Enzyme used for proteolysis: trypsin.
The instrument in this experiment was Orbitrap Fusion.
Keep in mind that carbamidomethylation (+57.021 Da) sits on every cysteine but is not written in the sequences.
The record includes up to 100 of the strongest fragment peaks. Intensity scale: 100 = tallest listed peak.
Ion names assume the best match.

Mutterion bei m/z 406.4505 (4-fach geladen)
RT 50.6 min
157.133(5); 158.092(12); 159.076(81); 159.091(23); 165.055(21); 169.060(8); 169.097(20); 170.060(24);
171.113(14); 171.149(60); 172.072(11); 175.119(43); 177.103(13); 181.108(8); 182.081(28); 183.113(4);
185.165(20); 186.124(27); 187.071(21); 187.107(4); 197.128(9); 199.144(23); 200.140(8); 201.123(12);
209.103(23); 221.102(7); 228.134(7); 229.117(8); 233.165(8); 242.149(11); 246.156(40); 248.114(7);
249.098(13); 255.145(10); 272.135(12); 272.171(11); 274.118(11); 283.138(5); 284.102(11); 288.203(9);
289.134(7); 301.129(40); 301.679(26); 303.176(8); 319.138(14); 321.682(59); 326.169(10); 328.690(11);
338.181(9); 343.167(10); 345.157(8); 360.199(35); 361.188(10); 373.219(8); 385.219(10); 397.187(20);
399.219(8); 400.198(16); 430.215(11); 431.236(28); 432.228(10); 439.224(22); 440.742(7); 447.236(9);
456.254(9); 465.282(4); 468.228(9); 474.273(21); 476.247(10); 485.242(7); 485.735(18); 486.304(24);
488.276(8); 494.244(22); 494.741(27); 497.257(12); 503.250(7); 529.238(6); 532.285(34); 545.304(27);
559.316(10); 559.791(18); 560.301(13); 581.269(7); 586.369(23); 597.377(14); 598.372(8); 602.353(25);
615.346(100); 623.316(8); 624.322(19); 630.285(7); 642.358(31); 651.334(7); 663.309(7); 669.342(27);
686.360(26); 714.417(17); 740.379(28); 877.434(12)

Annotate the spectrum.
y1 +R 175.119
y2 +A 246.156
y3 +G 303.176
y4 +G 360.199
y5 +A 431.236
y6 +T 532.285
y7 +H 669.342
y8 +A 740.379
y9 +H 877.434
y9++ 439.224
y10++ +Q 503.250
y11++ +I 559.791
b2 +DA 187.071
y1-NH3 158.092
y7-H2O 651.334
y7-H2O++ 326.169
y9-H2O++ 430.215
y10-H2O++ 494.244
y10-NH3++ 494.741
y12-H2O++ 624.322
b2-H2O 169.060
a2 159.076
int NGF 319.138

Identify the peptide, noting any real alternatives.
DANGFIQHAHTAGGAR (near certain, 99%)
Probably mixed in: VVELTPR (2+, m/z 407.25): b2 199.144, y2 272.171, y3 373.219, y4 486.304, y5 615.346, y6 714.417